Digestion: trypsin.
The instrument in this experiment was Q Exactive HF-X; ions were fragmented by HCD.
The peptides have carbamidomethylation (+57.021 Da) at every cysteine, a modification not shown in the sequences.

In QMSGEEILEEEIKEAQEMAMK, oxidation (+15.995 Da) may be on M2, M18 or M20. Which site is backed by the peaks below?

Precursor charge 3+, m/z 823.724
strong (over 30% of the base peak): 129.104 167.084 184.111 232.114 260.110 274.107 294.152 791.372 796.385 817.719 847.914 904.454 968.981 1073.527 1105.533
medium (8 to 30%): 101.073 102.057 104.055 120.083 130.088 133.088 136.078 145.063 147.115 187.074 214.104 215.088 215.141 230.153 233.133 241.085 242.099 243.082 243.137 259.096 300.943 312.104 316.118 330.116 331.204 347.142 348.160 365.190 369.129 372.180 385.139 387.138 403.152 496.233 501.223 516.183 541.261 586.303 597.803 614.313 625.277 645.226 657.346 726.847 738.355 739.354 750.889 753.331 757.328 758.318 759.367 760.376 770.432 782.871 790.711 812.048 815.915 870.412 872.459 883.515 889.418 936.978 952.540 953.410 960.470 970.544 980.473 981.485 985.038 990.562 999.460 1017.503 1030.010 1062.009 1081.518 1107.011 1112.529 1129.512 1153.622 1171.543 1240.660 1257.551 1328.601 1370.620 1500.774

QMSGEEILEEEIKEAQEMAM[Oxidation]K, modified at M20. The modification must be on M20, not on M18, to fit y2 at 294.152 and y3 at 365.190. Compatible with y13(2+) at 791.372, y14(2+) at 847.914 and y19(2+) at 1105.533: M20. Not compatible: M2.

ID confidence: 99%
Ion assignments: 101.073 -> a1, 102.057 -> imm E, 104.055 -> imm M, 129.104 -> y1-H2O, 130.088 -> y1-NH3, 145.063 -> int SG, 147.115 -> y1, 187.074 -> int GE, 215.141 -> int EI-CO, 230.153 -> y2-CH4SO, 232.114 -> a2, 241.085 -> int EE-H2O, 242.099 -> b2-H2O, 243.082 -> b2-NH3, 243.137 -> int EI, 259.096 -> int EE, 260.110 -> b2, 274.107 -> int SGE, 294.152 -> y2, 316.118 -> int GEE, 330.116 -> b3-NH3, 347.142 -> b3, 348.160 -> y3-NH3, 365.190 -> y3, 372.180 -> int EEI, 387.138 -> b4-NH3, 403.152 -> int SGEE, 496.233 -> y4, 501.223 -> int LEEE, 516.183 -> b5-NH3, 541.261 -> y9(2+), 597.803 -> y10(2+), 625.277 -> y5, 645.226 -> b6-NH3, 726.847 -> y12(2+), 753.331 -> y6, 757.328 -> b7-H2O, 758.318 -> b7-NH3, 759.367 -> y13-CH4SO(2+), 760.376 -> y7-CH4SO, 791.372 -> y13(2+), 815.915 -> y14-CH4SO(2+), 817.719 -> p-H2O(3+), 847.914 -> y14(2+), 870.412 -> b8-H2O, 872.459 -> y15-CH4SO(2+), 889.418 -> y8-CH4SO, 904.454 -> y15(2+), 936.978 -> y16-CH4SO(2+), 953.410 -> y8, 960.470 -> y16-NH3(2+), 968.981 -> y16(2+), 999.460 -> b9-H2O, 1030.010 -> y18-CH4SO(2+), 1062.009 -> y18(2+), 1073.527 -> y19-CH4SO(2+), 1081.518 -> y9, 1105.533 -> y19(2+), 1257.551 -> b11-H2O, 1370.620 -> b12-H2O